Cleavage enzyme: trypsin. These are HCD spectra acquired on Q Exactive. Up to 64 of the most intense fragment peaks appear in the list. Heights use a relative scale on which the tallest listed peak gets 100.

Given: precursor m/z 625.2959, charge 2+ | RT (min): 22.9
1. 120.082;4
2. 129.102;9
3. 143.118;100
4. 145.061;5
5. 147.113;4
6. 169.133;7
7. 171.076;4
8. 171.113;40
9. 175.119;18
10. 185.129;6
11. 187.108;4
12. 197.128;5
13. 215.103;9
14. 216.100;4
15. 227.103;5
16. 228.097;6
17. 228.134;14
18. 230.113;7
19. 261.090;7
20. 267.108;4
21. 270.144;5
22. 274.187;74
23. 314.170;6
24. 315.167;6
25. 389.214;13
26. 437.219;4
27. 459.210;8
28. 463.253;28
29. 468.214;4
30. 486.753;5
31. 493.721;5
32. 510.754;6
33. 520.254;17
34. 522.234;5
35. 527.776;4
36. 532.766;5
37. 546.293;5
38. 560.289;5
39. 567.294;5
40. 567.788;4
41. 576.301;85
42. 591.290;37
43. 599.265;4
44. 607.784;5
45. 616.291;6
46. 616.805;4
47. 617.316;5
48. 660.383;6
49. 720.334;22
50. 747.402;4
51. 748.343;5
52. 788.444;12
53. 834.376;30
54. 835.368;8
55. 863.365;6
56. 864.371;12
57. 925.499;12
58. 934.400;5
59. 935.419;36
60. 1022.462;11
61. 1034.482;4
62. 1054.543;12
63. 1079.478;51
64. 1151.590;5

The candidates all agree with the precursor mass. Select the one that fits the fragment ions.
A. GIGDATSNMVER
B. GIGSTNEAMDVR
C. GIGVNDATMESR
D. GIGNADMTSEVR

B; GIGSTNEAMDVR. In terms of matched b and y ions, the counts are 5 for A, 14 for B, 6 for C and 6 for D.

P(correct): 99%
Peak identities:
  175.12 y1
  274.19 y2
  389.21 y3
  520.25 y4
  591.29 y5
  720.33 y6
  834.38 y7
  935.42 y8
  468.21 y8++
  1022.46 y9
  1079.48 y10
  171.11 b2
  228.13 b3
  315.17 b4
  459.21 y8-H2O++
  143.12 a2
  616.29 p-H2O++
  145.06 int(GS)
  187.11 int(DV-CO)
  215.10 int(DV)
  216.10 int(TN)